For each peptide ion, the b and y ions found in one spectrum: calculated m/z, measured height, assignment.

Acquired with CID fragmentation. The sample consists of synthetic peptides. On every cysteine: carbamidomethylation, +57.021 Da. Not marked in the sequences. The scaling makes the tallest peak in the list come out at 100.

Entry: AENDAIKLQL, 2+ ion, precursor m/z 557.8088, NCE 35
201.09	11	b2
260.16	9	y2
315.13	5	b3
343.23	1	y6^2+
373.24	12	y3
400.75	1	y7^2+
428.23	5	b8^2+
430.16	17	b4
457.77	13	y8^2+
492.26	83	b9^2+
501.19	100	b5
501.34	100	y4
522.29	3	y9^2+
614.28	99	b6
614.42	99	y5
685.46	20	y6
742.37	11	b7
800.49	11	y7
855.46	40	b8
914.53	26	y8
983.52	15	b9
1043.57	1	y9

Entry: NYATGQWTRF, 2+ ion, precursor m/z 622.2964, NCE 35
278.11	37	b2
322.19	18	y2
349.15	32	b3
369.19	3	y5^2+
423.24	20	y3
448.22	2	y7^2+
450.20	18	b4
483.74	4	y8^2+
507.22	5	b5
539.76	100	b9^2+
565.27	5	y9^2+
609.31	22	y4
635.28	6	b6
737.37	8	y5
794.39	36	y6
821.36	7	b7
895.44	46	y7
922.41	6	b8
966.48	65	y8
1078.51	7	b9

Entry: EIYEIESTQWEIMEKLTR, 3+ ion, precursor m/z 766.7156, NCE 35
243.13	2	b2
259.18	1	y4^2+
276.17	2	y2
323.70	1	y5^2+
389.22	4	y6^2+
389.25	4	y3
406.20	4	b3
445.76	1	y7^2+
510.28	2	y8^2+
517.35	23	y4
535.24	3	b4
603.32	4	y9^2+
646.39	2	y5
648.32	3	b5
667.35	6	y10^2+
717.87	11	y11^2+
761.39	1	y12^2+
777.37	2	b6
777.43	2	y6
825.91	100	y13^2+
864.40	2	b7
882.45	65	y14^2+
890.51	2	y7
946.97	28	y15^2+
955.45	1	b15^2+
965.45	1	b8
1019.56	3	y8
1028.51	40	y16^2+
1062.51	1	b17^2+
1093.50	1	b9
1205.63	1	y9
1333.69	1	y10
1408.63	1	b11
1434.74	1	y11
1521.71	1	b12
1521.77	1	y12
1909.89	1	b15

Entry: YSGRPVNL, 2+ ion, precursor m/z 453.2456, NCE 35
132.10	3	y1
246.14	17	y2
251.10	33	b2
281.14	1	b5^2+
308.12	1	b3
328.20	1	y6^2+
345.21	1	y3
371.71	2	y7^2+
387.70	100	b7^2+
442.27	21	y4
464.23	21	b4
561.28	4	b5
598.37	3	y5
655.39	78	y6
660.35	33	b6
742.42	23	y7
774.39	20	b7

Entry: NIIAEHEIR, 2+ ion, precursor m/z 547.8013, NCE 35
175.12	4	y1
228.13	25	b2
277.66	2	y4^2+
288.20	26	y2
341.22	22	b3
342.18	5	y5^2+
377.70	6	y6^2+
412.26	5	b4
417.25	9	y3
434.24	100	y7^2+
460.75	1	b8^2+
490.78	11	y8^2+
541.30	1	b5
554.30	19	y4
678.36	5	b6
683.35	29	y5
754.38	91	y6
807.40	22	b7
867.47	87	y7
920.48	6	b8
980.55	1	y8

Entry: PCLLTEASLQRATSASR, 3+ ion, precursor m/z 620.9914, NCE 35
258.09	13	b2
262.15	1	y2
333.19	1	y3
371.17	11	b3
374.71	1	y7^2+
420.22	1	y4
438.74	2	y8^2+
484.26	5	b4
495.28	2	y9^2+
521.27	1	y5
538.79	5	y10^2+
574.31	11	y11^2+
585.31	1	b5
592.30	2	y6
635.33	1	b11^2+
638.83	14	y12^2+
670.85	1	b12^2+
689.36	52	y13^2+
714.35	2	b6
721.38	1	b13^2+
745.90	58	y14^2+
748.41	1	y7
764.89	1	b14^2+
785.39	1	b7
800.41	1	b15^2+
802.44	100	y15^2+
872.42	1	b8
876.46	1	y8
882.46	37	y16^2+
985.50	1	b9
1076.58	1	y10
1113.56	1	b10
1441.75	1	b13

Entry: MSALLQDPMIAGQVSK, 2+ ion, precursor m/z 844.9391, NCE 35
290.12	5	b3
333.21	5	y3
403.20	10	b4
417.23	1	y8^2+
461.27	2	y4
516.29	21	b5
518.29	21	y5
523.27	1	y10^2+
587.30	2	y11^2+
589.33	42	y6
643.84	6	y12^2+
644.34	21	b6
700.38	13	y13^2+
702.41	11	y7
735.90	11	y14^2+
759.37	47	b7
779.42	4	y15^2+
833.45	3	y8
856.42	1	b8
930.51	99	y9
987.46	7	b9
1045.53	100	y10
1100.55	25	b10
1171.58	12	b11
1173.59	90	y11
1228.61	3	b12
1286.68	41	y12
1356.67	10	b13
1399.76	3	y13
1455.73	12	b14
1470.80	1	y14
1542.77	4	b15
1557.83	1	y15

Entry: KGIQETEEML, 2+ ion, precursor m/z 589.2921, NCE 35
186.12	1	b2
263.14	16	y2
299.21	3	b3
329.18	8	b6^2+
392.18	4	y3
393.70	1	b7^2+
427.27	5	b4
458.22	30	b8^2+
521.23	2	y4
523.74	76	b9^2+
556.31	8	b5
622.28	5	y5
657.36	6	b6
751.32	4	y6
786.40	13	b7
879.38	3	y7
915.44	100	b8
992.46	1	y8
1046.48	56	b9
1049.48	2	y9